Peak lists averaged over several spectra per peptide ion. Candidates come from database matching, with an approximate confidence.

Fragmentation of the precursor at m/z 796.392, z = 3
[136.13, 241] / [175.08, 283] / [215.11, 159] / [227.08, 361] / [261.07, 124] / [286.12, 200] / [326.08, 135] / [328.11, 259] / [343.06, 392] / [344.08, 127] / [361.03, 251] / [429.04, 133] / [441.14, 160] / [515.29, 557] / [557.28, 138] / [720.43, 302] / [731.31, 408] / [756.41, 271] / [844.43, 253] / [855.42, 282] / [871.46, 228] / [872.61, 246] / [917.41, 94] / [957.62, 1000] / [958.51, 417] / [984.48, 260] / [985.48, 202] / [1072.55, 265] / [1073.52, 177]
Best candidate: SSWLSEEEFGGGHIDLKPATAR
Confidence: strong
Modified residues: none
Monoisotopic mass: 2386.1553 Da
Explained intensity: 45%
Backbone bonds with an ion: 7 of 21
Order not fixed by the main ion series: S1-W3, S5-E8, F9-H13, L16-K17, P18-R22
Interpreted peaks:
[136.13, 241] ? / [175.08, 283] y1 or b2 / [215.11, 159] ? / [227.08, 361] ? / [261.07, 124] ? / [286.12, 200] ? / [326.08, 135] ? / [328.11, 259] ? / [343.06, 392] b3-18 / [344.08, 127] ? / [361.03, 251] b3 / [429.04, 133] ? / [441.14, 160] ? / [515.29, 557] y5 / [557.28, 138] ? / [720.43, 302] y14^2 / [731.31, 408] ? / [756.41, 271] y7 / [844.43, 253] ? / [855.42, 282] ? / [871.46, 228] y8 / [872.61, 246] ? / [917.41, 94] ? / [957.62, 1000] y18^2 / [958.51, 417] ? / [984.48, 260] y9 / [985.48, 202] ? / [1072.55, 265] ? / [1073.52, 177] ?

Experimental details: The material is from Zea mays. Acquired with HCD fragmentation. Expect fragment mass errors of up to 0.5 m/z.